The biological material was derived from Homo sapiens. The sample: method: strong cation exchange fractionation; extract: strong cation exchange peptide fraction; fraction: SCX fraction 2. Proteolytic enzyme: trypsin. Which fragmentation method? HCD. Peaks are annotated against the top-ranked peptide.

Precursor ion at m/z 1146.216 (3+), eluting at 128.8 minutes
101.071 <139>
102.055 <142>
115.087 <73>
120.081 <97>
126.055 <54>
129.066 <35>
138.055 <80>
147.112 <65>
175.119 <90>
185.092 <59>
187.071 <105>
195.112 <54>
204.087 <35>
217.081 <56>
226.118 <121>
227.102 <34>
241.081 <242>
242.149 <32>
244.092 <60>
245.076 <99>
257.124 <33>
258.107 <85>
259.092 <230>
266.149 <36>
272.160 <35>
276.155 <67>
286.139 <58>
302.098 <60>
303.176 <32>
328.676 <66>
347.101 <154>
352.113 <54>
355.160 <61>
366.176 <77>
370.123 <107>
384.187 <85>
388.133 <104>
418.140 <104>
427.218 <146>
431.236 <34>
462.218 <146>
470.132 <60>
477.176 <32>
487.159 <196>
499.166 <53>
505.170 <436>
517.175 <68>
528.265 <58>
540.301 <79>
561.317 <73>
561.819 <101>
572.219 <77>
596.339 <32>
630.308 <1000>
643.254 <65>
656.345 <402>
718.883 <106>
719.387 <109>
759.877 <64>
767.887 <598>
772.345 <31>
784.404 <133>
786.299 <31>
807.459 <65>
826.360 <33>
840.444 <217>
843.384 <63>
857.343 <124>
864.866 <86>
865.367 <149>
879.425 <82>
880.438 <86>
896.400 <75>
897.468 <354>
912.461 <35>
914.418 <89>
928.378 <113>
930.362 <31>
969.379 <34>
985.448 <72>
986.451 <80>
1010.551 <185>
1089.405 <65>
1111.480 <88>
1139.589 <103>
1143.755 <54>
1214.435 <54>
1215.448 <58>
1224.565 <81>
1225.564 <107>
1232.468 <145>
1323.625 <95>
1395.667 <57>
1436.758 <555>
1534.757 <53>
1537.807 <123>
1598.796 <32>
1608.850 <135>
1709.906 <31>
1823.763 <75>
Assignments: 101.07 -> immonium Q; 102.06 -> immonium E; 129.07 -> int(AG); 147.11 -> y1; 185.09 -> int(SP); 187.07 -> int(GE); 195.11 -> int(PP); 226.12 -> int(PAG); 241.08 -> int(EE-H2O); 242.15 -> int(QL); 258.11 -> int(GEA); 259.09 -> int(EE); 272.16 -> int(VAT); 276.16 -> y2; 286.14 -> int(TPS); 347.10 -> b3; 355.16 -> int(PAGE); 384.19 -> int(PASQ); 418.14 -> b4; 427.22 -> int(PSLE); 462.22 -> y4; 477.18 -> a5; 487.16 -> b5-H2O; 505.17 -> b5; 540.30 -> int(PSLEL); 596.34 -> int(PASQLV); 630.31 -> y6; 718.88 -> y14 2+; 719.39 -> y14 2+ M+1; 786.30 -> b8; 840.44 -> y8; 857.34 -> b9; 880.44 -> y9-NH3; 897.47 -> y9; 928.38 -> b10; 1010.55 -> y10; 1139.59 -> y11; 1232.47 -> b13; 1436.76 -> y14; 1537.81 -> y15; 1608.85 -> y16
Best match: C[+57.0215]GEASPPSAAC[+57.0215]GSPASQLVATPSLELGPIPAGEEK as its M+1 isotope (probable)
Intensity explained: 57%
Neutral mass: 3435.626 Da (M+1 peak)
Stretches of unproven order: C1-E3, P6-S8, C11-S13, P14-V19, P22-L24, P28-I29, P30-A31, G32-E33